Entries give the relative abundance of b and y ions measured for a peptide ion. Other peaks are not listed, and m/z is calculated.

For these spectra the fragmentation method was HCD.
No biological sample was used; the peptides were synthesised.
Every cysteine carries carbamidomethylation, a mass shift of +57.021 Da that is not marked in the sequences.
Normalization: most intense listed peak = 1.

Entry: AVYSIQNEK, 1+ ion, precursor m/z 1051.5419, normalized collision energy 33
147.113  0.25 <y1+>
171.113  0.70 <b2+>
276.155  0.18 <y2+>
334.176  0.60 <b3+>
390.198  0.79 <y3+>
421.208  1.00 <b4+>
518.257  0.73 <y4+>
631.341  0.49 <y5+>
718.373  0.46 <y6+>
881.436  0.42 <y7+>

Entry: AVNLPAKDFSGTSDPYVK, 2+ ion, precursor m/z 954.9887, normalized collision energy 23
147.113  0.04 <y1+>
246.181  0.07 <y2+>
285.156  0.32 <b3+>
398.240  0.14 <b4+>
506.297  1.00 <y4+>
750.870  0.04 <b15++>
756.372  0.32 <y14++>
809.452  0.07 <b8+>
812.914  0.11 <y15++>
832.402  0.07 <b16++>
866.425  0.04 <y8+>
869.936  0.21 <y16++>
881.936  0.07 <b17++>
1100.526  0.07 <y10+>
1215.553  0.11 <y11+>
1403.680  0.86 <b14+>
1414.685  0.04 <y13+>
1511.738  0.46 <y14+>
1762.865  0.04 <b17+>

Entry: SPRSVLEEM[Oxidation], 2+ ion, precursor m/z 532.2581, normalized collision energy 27
166.053  0.96 <y1+>
295.096  0.27 <y2+>
341.193  0.05 <b3+>
385.214  0.04 <b7++>
424.138  0.07 <y3+>
428.225  0.02 <b4+>
449.735  0.06 <b8++>
488.742  0.02 <y8++>
527.294  0.26 <b5+>
537.222  0.08 <y4+>
640.378  0.74 <b6+>
769.420  1.00 <b7+>
879.424  0.02 <y7+>
898.463  0.89 <b8+>

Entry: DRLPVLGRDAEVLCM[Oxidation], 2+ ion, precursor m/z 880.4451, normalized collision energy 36
166.053  0.17 <y1+>
272.135  0.67 <b2+>
326.084  0.48 <y2+>
385.219  0.23 <b3+>
439.168  0.12 <y3+>
454.277  0.28 <b8++>
511.791  1.00 <b9++>
538.236  0.03 <y4+>
547.309  0.05 <b10++>
581.341  0.15 <b5+>
611.831  0.68 <b11++>
661.365  0.22 <b12++>
694.425  0.18 <b6+>
717.907  0.32 <b13++>
738.316  0.03 <y6+>
751.446  0.07 <b7+>
797.922  0.35 <b14++>
822.932  0.52 <y14++>
1022.574  0.08 <b9+>
1066.466  0.03 <y9+>
1375.671  0.05 <y12+>

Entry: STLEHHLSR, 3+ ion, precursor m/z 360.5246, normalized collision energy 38
175.119  1.00 <y1+>
189.087  0.08 <b2+>
256.651  0.29 <y4++>
262.151  0.27 <y2+>
325.180  0.26 <y5++>
375.235  0.58 <y3+>
389.701  0.05 <y6++>
446.243  0.02 <y7++>
512.294  0.97 <y4+>
649.353  0.24 <y5+>
778.395  0.10 <y6+>

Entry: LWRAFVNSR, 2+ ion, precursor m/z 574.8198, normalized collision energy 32
175.119  0.60 <y1+>
262.151  0.11 <y2+>
300.171  0.27 <b2+>
376.194  0.14 <y3+>
425.238  0.24 <y7++>
444.248  0.04 <b7++>
456.272  0.30 <b3+>
475.262  0.18 <y4+>
518.278  0.23 <y8++>
527.309  0.10 <b4+>
622.331  0.32 <y5+>
674.377  0.19 <b5+>
693.368  1.00 <y6+>
773.446  0.31 <b6+>
887.489  0.27 <b7+>
974.521  0.19 <b8+>

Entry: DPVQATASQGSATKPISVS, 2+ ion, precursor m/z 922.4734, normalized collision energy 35
205.118  0.05 <y2+>
213.087  0.84 <b2+>
292.150  0.07 <y3+>
312.155  1.00 <b3+>
405.234  0.02 <y4+>
440.214  0.91 <b4+>
445.253  0.04 <y9++>
502.287  0.59 <y5+>
511.251  0.73 <b5+>
612.299  0.25 <b6+>
630.382  0.30 <y6+>
683.336  0.17 <b7+>
731.430  0.14 <y7+>
766.899  0.01 <y16++>
770.368  0.08 <b8+>
802.467  0.07 <y8+>
869.952  0.02 <b18++>
889.499  0.07 <y9+>
898.427  0.05 <b9+>
946.520  0.20 <y10+>
955.448  0.03 <b10+>
1074.579  0.05 <y11+>
1161.611  0.19 <y12+>
1232.648  0.13 <y13+>
1333.696  0.14 <y14+>
1404.733  0.08 <y15+>

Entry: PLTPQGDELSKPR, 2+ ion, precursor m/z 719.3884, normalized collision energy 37
175.119  0.05 <y1+>
211.144  0.63 <b2+>
272.172  0.18 <y2+>
312.192  0.23 <b3+>
400.267  0.05 <y3+>
487.299  0.11 <y4+>
515.270  0.04 <y9++>
563.796  0.29 <y10++>
600.383  0.13 <y5+>
614.320  0.08 <y11++>
729.425  0.27 <y6+>
844.452  0.06 <y7+>
901.474  0.45 <y8+>
1029.532  0.19 <y9+>
1126.585  1.00 <y10+>
1227.633  0.17 <y11+>
1340.717  0.04 <y12+>

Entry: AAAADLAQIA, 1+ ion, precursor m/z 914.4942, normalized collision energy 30
143.081  0.11 <b2+>
214.119  0.19 <b3+>
285.156  0.22 <b4+>
400.183  0.62 <b5+>
513.267  1.00 <b6+>
584.304  0.61 <b7+>
712.362  0.31 <b8+>
825.446  0.17 <b9+>

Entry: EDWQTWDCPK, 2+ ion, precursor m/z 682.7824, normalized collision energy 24
147.113  0.02 <y1+>
244.166  0.23 <y2+>
245.077  0.09 <b2+>
404.196  0.22 <y3+>
431.156  0.12 <b3+>
467.708  0.04 <y7++>
519.223  0.36 <y4+>
559.215  0.08 <b4+>
560.748  0.26 <y8++>
618.261  0.02 <y9++>
660.262  0.08 <b5+>
705.302  0.61 <y5+>
806.350  1.00 <y6+>
846.342  0.01 <b6+>
934.409  0.31 <y7+>
961.369  0.01 <b7+>
1120.488  0.09 <y8+>